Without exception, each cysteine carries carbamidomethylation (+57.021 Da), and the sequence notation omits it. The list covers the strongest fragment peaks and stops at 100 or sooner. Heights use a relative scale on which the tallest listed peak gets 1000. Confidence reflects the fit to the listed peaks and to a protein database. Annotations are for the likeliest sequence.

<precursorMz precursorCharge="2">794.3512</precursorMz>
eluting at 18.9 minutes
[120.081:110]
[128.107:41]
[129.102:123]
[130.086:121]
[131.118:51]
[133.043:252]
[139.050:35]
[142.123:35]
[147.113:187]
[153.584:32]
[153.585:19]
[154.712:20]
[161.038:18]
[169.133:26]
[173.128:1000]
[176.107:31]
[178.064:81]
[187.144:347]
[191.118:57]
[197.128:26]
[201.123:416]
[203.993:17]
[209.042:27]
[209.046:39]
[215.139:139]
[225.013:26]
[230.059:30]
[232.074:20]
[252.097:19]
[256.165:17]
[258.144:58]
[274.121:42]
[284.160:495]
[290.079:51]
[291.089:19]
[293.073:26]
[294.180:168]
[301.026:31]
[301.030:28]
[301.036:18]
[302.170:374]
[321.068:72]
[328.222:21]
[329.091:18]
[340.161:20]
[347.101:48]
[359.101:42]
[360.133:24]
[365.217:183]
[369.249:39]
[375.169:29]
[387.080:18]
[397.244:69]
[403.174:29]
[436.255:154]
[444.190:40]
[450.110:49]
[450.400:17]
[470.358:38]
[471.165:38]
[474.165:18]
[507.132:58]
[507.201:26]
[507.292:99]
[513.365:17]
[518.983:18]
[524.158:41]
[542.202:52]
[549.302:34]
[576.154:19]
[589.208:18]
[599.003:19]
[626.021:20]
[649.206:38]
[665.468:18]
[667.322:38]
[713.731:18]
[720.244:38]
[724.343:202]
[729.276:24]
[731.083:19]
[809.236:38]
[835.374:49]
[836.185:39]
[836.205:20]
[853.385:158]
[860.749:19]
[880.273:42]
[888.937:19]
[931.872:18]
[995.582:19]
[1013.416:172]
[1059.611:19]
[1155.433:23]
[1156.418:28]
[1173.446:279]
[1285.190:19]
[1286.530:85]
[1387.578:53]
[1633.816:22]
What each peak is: 147.11 -> y1 +K; 294.18 -> y2 +F; 365.22 -> y3 +A; 436.26 -> y4 +A; 507.29 -> y5 +A; 667.32 -> y6 +C; 724.34 -> y7 +G; 853.39 -> y8 +E; 1013.42 -> y9 +C; 1173.45 -> y10 +C; 1286.53 -> y11 +L; 1387.58 -> y12 +T; 201.12 -> b2 +SI; 302.17 -> b3 +T; 129.10 -> y1-H2O; 130.09 -> y1-NH3; 835.37 -> y8-H2O; 1155.43 -> y10-H2O; 1156.42 -> y10-NH3; 284.16 -> b3-H2O; 397.24 -> b4-H2O; 173.13 -> a2; 187.14 -> internal-IT-CO; 197.13 -> internal-IT-H2O; 215.14 -> internal-IT; 232.07 -> internal-CA; 274.12 -> internal-LC; 290.08 -> internal-CE; 293.07 -> internal-CC-CO; 321.07 -> internal-CC; 328.22 -> internal-ITL; 329.09 -> internal-CEG-H2O; 347.10 -> internal-CEG; 360.13 -> internal-GCAA; 375.17 -> internal-TLC; 450.11 -> internal-CCE; 507.13 -> internal-CCEG; 120.08 -> imm(F); 133.04 -> imm(C(cam))
Leading candidate: SITLCCEGCAAAFK
Match confidence: near certain
Other contenders: nothing close
Mods: only the fixed ones
Formula: C65H106N18O22S3
Monoisotopic mass: 1586.6891 Da
Matched intensity: 77%
From protein: Exported protein (KsCSTR_28510, A0A2C9CKJ6)
Position in protein: 68-81
Measured neutral mass: 1586.688 Da
Order not shown by the fragments: S1-I2

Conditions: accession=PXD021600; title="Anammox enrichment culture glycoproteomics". Organisms in this study: Candidatus Kuenenia stuttgartensis and Candidatus Brocadia sapporoensis. Sample details: material: enrichment culture biomass. The protease used was trypsin. Spectra from Q Exactive, fragmentation method HCD.